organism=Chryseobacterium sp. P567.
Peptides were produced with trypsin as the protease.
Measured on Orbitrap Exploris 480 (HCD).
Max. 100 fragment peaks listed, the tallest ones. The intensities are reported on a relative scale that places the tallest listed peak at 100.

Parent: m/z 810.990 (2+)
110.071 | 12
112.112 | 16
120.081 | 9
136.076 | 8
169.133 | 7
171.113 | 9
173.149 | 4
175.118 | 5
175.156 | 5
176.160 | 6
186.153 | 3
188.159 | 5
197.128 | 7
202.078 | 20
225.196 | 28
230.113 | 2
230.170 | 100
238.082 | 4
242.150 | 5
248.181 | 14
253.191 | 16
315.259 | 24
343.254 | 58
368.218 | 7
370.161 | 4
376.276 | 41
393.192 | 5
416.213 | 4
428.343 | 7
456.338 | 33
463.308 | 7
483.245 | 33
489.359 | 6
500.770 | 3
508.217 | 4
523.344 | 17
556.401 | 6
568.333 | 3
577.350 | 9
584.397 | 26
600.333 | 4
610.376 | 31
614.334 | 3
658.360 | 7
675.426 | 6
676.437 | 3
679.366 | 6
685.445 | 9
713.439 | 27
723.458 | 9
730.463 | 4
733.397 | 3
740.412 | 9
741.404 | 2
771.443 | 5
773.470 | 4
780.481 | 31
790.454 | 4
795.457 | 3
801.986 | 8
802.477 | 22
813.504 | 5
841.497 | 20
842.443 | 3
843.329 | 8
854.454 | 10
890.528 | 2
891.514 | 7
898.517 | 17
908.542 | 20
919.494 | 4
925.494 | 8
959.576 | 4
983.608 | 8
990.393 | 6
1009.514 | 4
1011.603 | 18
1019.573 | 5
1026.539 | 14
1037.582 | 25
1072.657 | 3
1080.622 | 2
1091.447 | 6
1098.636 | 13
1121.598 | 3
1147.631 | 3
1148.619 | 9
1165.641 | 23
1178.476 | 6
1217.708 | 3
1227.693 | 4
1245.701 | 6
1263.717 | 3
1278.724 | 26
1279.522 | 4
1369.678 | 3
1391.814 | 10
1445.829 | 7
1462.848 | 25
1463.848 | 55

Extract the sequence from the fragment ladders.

The precursor ion (m/z 810.990, charge 2+) has a neutral mass of 1619.965 Da.

y fragments, read from the C-terminus, starting with one water and one proton (19.018):
y1 376.276: +357.258 = K(+229.16)
y2 523.344: +147.068 = F
y3 610.376: +87.032 = S
y4 723.458: +113.082 = L/I
y5 780.481: +57.023 = G
y6 908.542: +128.061 = Q
y7 1037.582: +129.040 = E
y8 1165.641: +128.059 = Q
y9 1278.724: +113.083 = L/I
What remains between the final y ion and the whole peptide (MH+)? 342.25 = L/I with the terminal +229.16

b fragments, read from the N-terminus, starting with one proton (1.007):
b1 343.254: +342.247 = L/I with the terminal +229.16
b2 456.338: +113.084 = L/I
b3 584.397: +128.059 = Q
b4 713.439: +129.042 = E
b5 841.497: +128.058 = Q
b6 898.517: +57.020 = G
b7 1011.603: +113.086 = L/I
b8 1098.636: +87.033 = S
b9 1245.701: +147.065 = F
Remaining mass between the last b ion and MH+ - H2O: 357.26 = K(+229.16)

It matches [TMT6plex]-LLQEQGLSFK[TMT6plex], which is 1619.965 Da by calculation. The mass differences alone cannot distinguish L from I.

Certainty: high
Peak labels: 230.17 -> intact tag | 343.25 -> b1 | 376.28 -> y1 | 456.34 -> b2 | 780.48 -> y5 | 610.38 -> y3 | 713.44 -> b4 | 1278.72 -> y9 | 584.40 -> b3 | 1037.58 -> y7 | 315.26 -> a1 | 1165.64 -> y8 | 802.48 -> parent-NH3²⁺ | 841.50 -> b5 | 908.54 -> y6 | 1011.60 -> b7 | 523.34 -> y2 | 898.52 -> b6 | 1098.64 -> b8 | 723.46 -> y4 | 171.11 -> internal GL | 1148.62 -> y8-NH3 | 120.08 -> F immonium | 685.45 -> a4 | 983.61 -> a7 | 801.99 -> parent-H2O²⁺ | 428.34 -> a2 | 891.51 -> y6-NH3 | 556.40 -> a3 | 1245.70 -> b9 | 813.50 -> a5 | 1019.57 -> y7-H2O | 242.15 -> internal LQ | 1227.69 -> b9-H2O | 1147.63 -> y8-H2O | 1217.71 -> a9 | 890.53 -> y6-H2O | 1080.62 -> b8-H2O